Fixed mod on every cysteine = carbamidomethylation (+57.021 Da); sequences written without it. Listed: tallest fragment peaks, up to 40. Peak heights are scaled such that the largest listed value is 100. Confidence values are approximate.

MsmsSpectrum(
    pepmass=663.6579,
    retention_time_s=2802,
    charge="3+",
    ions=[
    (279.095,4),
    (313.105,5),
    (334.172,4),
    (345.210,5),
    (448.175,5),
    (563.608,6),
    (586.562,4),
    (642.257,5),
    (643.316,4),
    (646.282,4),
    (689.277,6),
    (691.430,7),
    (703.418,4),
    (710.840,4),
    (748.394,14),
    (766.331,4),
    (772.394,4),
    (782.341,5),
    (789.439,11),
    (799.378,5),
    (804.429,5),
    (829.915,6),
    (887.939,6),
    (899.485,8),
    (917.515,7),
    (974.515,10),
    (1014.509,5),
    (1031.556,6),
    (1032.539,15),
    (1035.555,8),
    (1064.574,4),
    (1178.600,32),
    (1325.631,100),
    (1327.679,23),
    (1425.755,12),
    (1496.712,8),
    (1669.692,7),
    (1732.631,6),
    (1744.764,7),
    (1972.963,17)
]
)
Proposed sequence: NTDYAVFFGGQSTQKPTK
Estimated confidence: highly likely, 90%
Alternative assignments: none in contention
Molecular formula: C89H133N23O29; Calculated mass: 1987.9640 Da; Mass error: -6.1 ppm; Share of listed intensity explained: 27%; Bonds covered: 8 of 17; Order not fixed by the main ion series: N1-D3, A5-F7, S12-K15, P16-K18
Explained peaks:
* 345.210 = y3
* 789.439 = y7
* 917.515 = y8
* 974.515 = y9
* 1031.556 = y10
* 1178.600 = y11
* 748.394 = y14 2+
* 829.915 = y15 2+
* 899.485 = y8-H2O
* 1014.509 = y10-NH3
* 646.282 = b6-H2O
* 334.172 = internal-YAV

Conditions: Proteolytic enzyme: trypsin. The peptides were measured on timsTOF Pro.